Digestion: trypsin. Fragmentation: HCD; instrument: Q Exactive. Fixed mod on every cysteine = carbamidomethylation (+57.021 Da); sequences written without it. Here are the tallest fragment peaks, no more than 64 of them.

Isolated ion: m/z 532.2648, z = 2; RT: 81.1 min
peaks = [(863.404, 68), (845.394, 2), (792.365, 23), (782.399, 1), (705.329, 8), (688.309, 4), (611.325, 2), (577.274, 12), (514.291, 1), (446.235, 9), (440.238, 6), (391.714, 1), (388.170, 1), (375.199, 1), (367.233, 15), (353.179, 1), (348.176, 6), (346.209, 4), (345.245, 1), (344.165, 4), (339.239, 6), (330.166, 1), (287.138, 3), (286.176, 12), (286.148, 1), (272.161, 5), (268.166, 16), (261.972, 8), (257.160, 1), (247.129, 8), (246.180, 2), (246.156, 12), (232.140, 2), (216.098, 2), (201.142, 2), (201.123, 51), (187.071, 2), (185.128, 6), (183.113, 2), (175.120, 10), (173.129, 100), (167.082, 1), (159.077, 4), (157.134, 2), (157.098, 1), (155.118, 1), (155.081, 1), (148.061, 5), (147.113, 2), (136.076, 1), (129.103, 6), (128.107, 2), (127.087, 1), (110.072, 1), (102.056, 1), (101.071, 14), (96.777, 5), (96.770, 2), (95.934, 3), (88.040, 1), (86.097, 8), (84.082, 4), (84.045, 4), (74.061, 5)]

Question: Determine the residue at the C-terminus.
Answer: R = arginine.

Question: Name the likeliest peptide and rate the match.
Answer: TVASQMAEAR
Match probability: 99%

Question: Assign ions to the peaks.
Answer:
175.12: y(1)
246.16: y(2)
375.20: y(3)
446.24: y(4)
577.27: y(5)
705.33: y(6)
792.37: y(7)
863.40: y(8)
201.12: b(2)
272.16: b(3)
688.31: y(6)-NH3
344.17: y(6)-H2O^2
388.17: y(7)-NH3^2
845.39: y(8)-H2O
183.11: b(2)-H2O
74.06: a(1)
173.13: a(2)
159.08: int. AS
216.10: int. SQ
84.05: immonium E-H2O
101.07: immonium Q
102.06: immonium E

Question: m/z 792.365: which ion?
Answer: The signal at m/z 792.365 corresponds to y(7), namely the last 7 residues (SQMAEAR), charge 1+.

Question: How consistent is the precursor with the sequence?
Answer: With a calculated m/z of 532.2637, the error comes to +2.1 ppm.